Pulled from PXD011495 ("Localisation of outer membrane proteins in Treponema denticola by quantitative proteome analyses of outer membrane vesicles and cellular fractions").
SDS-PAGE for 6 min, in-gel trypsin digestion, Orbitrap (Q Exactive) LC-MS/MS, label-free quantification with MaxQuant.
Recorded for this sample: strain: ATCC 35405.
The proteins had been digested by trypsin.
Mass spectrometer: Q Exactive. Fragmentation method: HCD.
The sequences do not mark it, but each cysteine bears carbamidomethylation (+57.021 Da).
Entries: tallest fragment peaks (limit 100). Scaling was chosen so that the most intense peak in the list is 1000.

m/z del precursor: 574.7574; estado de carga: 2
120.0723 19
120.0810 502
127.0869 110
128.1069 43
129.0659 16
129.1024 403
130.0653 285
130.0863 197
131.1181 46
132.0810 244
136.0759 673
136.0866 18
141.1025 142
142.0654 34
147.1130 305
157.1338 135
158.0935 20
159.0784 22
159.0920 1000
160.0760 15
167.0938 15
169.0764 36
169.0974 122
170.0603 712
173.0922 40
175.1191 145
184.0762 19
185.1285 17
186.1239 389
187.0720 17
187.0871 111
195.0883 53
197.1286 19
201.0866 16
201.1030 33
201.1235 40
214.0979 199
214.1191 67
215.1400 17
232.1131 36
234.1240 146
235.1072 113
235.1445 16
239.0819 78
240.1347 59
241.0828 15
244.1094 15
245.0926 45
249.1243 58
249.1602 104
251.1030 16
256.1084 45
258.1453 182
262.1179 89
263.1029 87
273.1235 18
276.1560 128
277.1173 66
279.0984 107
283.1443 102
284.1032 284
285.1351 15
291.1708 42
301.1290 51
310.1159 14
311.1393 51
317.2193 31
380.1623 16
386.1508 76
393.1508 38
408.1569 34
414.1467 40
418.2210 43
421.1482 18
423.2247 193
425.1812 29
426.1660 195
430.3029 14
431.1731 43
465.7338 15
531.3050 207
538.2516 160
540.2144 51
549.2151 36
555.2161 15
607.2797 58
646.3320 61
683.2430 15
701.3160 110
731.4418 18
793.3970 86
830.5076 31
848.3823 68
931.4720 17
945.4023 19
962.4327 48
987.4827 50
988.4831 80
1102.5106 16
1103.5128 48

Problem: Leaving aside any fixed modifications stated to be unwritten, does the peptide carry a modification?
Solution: No, there is none to report.

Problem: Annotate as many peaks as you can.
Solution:
- F immonium, 120.0810
- y1-H2O, 129.1024
- y1-NH3, 130.0863
- Y immonium, 136.0759
- y1, 147.1130
- W immonium, 159.0920
- y2-H2O, 258.1453
- y2, 276.1560
- b2-NH3, 284.1032
- b2, 301.1290
- y3, 423.2247
- internal NFY, 425.1812
- internal FYD, 426.1660
- b3-NH3, 431.1731
- y4, 538.2516
- y5, 701.3160
- y6, 848.3823
- y7-NH3, 945.4023
- y7, 962.4327

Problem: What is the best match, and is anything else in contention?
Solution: WNFYDFEK, 99%